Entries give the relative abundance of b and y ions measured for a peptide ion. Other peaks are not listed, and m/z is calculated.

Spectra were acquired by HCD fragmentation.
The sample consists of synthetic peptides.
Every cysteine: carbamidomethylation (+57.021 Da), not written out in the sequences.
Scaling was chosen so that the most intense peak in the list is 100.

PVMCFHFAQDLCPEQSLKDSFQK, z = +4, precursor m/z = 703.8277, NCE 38
147.113	53.7 = y1
197.128	100.0 = b2
275.171	12.4 = y2
328.169	7.7 = b3
376.701	6.9 = y6(2+)
386.667	33.5 = b6(2+)
422.240	18.0 = y3
460.201	22.7 = b7(2+)
488.200	15.4 = b4
509.272	44.3 = y4
540.788	7.7 = y9(2+)
559.749	9.1 = b9(2+)
608.293	11.8 = y15(3+)
617.263	97.8 = b10(2+)
624.299	36.5 = y5
635.268	7.3 = b5
653.836	32.1 = y11(2+)
673.805	8.2 = b11(2+)
733.851	9.2 = y12(2+)
752.394	46.5 = y6
772.327	28.9 = b6
865.478	22.8 = y7
952.510	38.3 = y8
1080.568	18.5 = y9
1209.611	9.8 = y10
1306.664	46.8 = y11
1346.602	9.6 = b11

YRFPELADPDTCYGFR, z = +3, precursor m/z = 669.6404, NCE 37
175.119	21.3 = y1
234.124	0.8 = b3(2+)
282.650	1.3 = b4(2+)
320.172	24.9 = b2
322.187	5.7 = y2
347.171	4.3 = b5(2+)
351.655	1.4 = y5(2+)
379.209	29.2 = y3
403.713	4.0 = b6(2+)
467.240	24.7 = b3
508.219	20.2 = y8(2+)
542.272	37.0 = y4
564.293	1.6 = b4
565.732	0.7 = y9(2+)
693.336	100.0 = b5
702.303	34.7 = y5
803.350	75.4 = y6
806.420	29.6 = b6
877.457	15.6 = b7
918.377	48.2 = y7
992.484	61.6 = b8
1015.430	63.8 = y8
1130.457	6.3 = y9
1201.494	2.3 = y10
1204.563	2.7 = b10

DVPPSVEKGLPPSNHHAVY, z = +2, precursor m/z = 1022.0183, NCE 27
215.103	2.6 = b2
312.155	2.6 = b3
489.246	5.4 = y4
595.309	1.7 = b6
626.305	2.8 = y5
724.351	3.1 = b7
740.347	1.7 = y6
846.429	6.4 = b16(2+)
866.444	3.6 = y16(2+)
881.947	7.9 = b17(2+)
909.468	2.4 = b9
914.971	98.8 = y17(2+)
924.432	2.1 = y8
931.481	16.1 = b18(2+)
964.505	13.0 = y18(2+)
1021.485	100.0 = y9
1191.591	5.0 = y11

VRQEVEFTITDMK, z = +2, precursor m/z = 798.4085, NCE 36
147.113	60.9 = y1
256.177	7.8 = b2
278.153	100.0 = y2
393.180	15.3 = y3
494.228	18.3 = y4
495.256	13.2 = b8(2+)
513.278	9.2 = b4
612.346	17.7 = b5
741.389	56.7 = b6
888.457	33.0 = b7
989.505	41.4 = b8
1318.664	73.6 = b11

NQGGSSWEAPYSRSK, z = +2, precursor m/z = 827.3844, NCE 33
147.113	3.4 = y1
234.145	2.6 = y2
243.109	40.8 = b2
300.130	8.6 = b3
357.152	6.6 = b4
390.246	2.8 = y3
444.184	2.0 = b5
477.278	9.6 = y4
640.341	5.7 = y5
677.823	2.3 = y12(2+)
706.334	14.2 = y13(2+)
737.394	100.0 = y6
770.363	2.4 = y14(2+)
808.431	66.3 = y7
846.338	2.5 = b8
917.375	2.3 = b9
937.474	45.2 = y8
1123.553	25.3 = y9
1210.585	20.1 = y10
1297.617	9.9 = y11
1354.639	13.2 = y12
1411.660	41.4 = y13

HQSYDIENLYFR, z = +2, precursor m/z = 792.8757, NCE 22
175.119	4.0 = y1
266.125	72.6 = b2
322.187	3.9 = y2
353.157	9.1 = b3
485.251	6.1 = y3
516.220	3.5 = b4
598.335	2.6 = y4
631.247	14.7 = b5
712.378	9.7 = y5
724.346	37.3 = y11(2+)
744.331	6.8 = b6
841.420	14.1 = y6
873.374	3.2 = b7
954.504	15.7 = y7
1069.531	10.3 = y8
1100.501	4.7 = b9
1232.595	15.3 = y9
1263.564	2.5 = b10
1319.627	100.0 = y10
1410.632	3.7 = b11
1447.685	22.1 = y11

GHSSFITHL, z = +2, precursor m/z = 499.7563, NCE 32
132.102	1.4 = y1
195.088	100.0 = b2
269.161	57.7 = y2
282.120	14.7 = b3
315.156	0.3 = b6(2+)
359.200	0.5 = y6(2+)
365.680	0.6 = b7(2+)
369.152	2.9 = b4
370.208	28.2 = y3
434.209	6.2 = b8(2+)
471.246	6.9 = y8(2+)
483.293	4.7 = y4
516.220	8.2 = b5
629.304	7.8 = b6
630.361	2.7 = y5
717.393	8.5 = y6
730.352	7.4 = b7
804.425	22.8 = y7
867.411	0.4 = b8

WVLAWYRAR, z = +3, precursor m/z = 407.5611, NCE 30
175.119	10.3 = y1
246.156	3.9 = y2
283.164	4.2 = y4(2+)
286.155	1.5 = b2
376.204	13.1 = y5(2+)
411.722	33.0 = y6(2+)
468.264	100.0 = y7(2+)
517.798	90.2 = y8(2+)
565.320	4.6 = y4
751.400	3.7 = y5
822.437	7.0 = y6